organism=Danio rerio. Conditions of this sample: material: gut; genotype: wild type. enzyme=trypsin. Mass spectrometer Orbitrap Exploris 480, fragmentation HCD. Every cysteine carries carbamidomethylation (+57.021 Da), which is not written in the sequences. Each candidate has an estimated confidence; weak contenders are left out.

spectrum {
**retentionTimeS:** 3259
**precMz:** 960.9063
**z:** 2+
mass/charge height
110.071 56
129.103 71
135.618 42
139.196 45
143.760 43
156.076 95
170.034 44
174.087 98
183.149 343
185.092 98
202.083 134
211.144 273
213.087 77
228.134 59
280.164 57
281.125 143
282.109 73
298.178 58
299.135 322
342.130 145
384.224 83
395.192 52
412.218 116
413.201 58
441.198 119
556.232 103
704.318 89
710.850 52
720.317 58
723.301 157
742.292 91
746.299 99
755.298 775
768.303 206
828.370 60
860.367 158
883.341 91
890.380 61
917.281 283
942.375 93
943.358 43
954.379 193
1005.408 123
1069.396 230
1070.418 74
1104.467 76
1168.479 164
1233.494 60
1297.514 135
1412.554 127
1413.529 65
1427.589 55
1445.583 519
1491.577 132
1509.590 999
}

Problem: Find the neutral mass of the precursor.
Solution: 1919.798 Da [(m/z − 1.00728) × 2].

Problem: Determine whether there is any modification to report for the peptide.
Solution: Affirmative: oxidation on M13.

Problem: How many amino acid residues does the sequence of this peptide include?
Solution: The peptide is 17 residues long.

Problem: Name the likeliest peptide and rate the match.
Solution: NSPLPDEVDADSM[Oxidation]EEEK
Confidence: 99%

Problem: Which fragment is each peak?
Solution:
129.10,y1-H2O
174.09,a2
183.15,PL-CO internal
185.09,SP internal
202.08,b2
211.14,PL internal
213.09,PD internal
280.16,SPL-H2O internal
281.13,b3-H2O
282.11,b3-NH3
298.18,SPL internal
299.14,b3
342.13,PDE internal
384.22,a4
395.19,b4-NH3
412.22,b4
441.20,PDEV internal
723.30,y13-CH4SO^2+
746.30,y13-H2O^2+
755.30,y13^2+
768.30,y6
828.37,y15-CH4SO^2+
860.37,y15^2+
883.34,y7
890.38,y8-CH4SO
954.38,y8
1005.41,y9-CH4SO
1069.40,y9
1104.47,y10-CH4SO
1168.48,y10
1297.51,y11
1412.55,y12
1491.58,y13-H2O
1509.59,y13